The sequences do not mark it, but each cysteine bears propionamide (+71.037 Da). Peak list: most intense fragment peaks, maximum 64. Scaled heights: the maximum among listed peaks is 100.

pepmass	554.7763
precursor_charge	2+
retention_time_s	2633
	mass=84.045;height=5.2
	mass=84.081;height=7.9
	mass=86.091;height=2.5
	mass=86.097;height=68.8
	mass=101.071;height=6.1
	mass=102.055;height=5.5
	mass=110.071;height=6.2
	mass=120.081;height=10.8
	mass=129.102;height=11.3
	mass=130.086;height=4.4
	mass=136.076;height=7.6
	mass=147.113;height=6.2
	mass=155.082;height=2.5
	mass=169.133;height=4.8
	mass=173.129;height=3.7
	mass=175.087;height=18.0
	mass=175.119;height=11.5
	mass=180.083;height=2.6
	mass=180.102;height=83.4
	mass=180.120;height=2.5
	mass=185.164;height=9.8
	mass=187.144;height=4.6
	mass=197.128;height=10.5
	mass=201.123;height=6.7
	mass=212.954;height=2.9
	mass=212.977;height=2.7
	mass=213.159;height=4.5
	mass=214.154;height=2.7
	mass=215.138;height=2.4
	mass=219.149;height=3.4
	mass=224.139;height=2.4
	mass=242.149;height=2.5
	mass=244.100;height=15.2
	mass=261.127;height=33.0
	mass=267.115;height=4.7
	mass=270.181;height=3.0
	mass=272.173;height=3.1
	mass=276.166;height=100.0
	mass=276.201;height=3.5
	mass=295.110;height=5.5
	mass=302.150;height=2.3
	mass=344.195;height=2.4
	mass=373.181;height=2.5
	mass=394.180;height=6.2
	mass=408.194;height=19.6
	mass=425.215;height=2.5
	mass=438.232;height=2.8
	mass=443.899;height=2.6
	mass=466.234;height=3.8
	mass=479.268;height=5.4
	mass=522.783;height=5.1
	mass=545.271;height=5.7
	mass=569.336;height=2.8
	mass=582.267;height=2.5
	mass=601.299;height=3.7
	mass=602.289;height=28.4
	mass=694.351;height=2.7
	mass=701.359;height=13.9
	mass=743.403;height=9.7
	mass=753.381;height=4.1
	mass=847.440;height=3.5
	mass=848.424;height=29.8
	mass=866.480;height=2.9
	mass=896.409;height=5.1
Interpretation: IM[Oxidation]FVGGPN[Deamidated]TR, 99%
Modifications: oxidation on M2 and deamidation on N8; Elemental formula: C48H77N13O15S; Matched intensity: 54%; Backbone bonds with an ion: 6 of 9; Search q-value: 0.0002; Observed mass: 1107.538 Da
Assignments: 175.119 = y(1) | 276.166 = y(2) | 545.271 = y(5) | 602.289 = y(6) | 701.359 = y(7) | 848.424 = y(8) | 261.127 = b(2) | 408.194 = b(3) | 373.181 = y(3)-H2O | 197.128 = b(2)-CH4SO | 344.195 = b(3)-CH4SO | 155.082 = int GP | 267.115 = int M[Oxidation]F-CO | 295.110 = int M[Oxidation]F | 394.180 = int M[Oxidation]FV | 86.097 = immonium L/I | 120.081 = immonium F

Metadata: The material is from Bos taurus. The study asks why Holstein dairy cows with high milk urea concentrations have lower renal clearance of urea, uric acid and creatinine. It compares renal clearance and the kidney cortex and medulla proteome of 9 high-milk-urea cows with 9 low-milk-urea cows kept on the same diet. The proteins underwent trypsin digestion. The mass spectrometer used for acquisition was Q Exactive HF.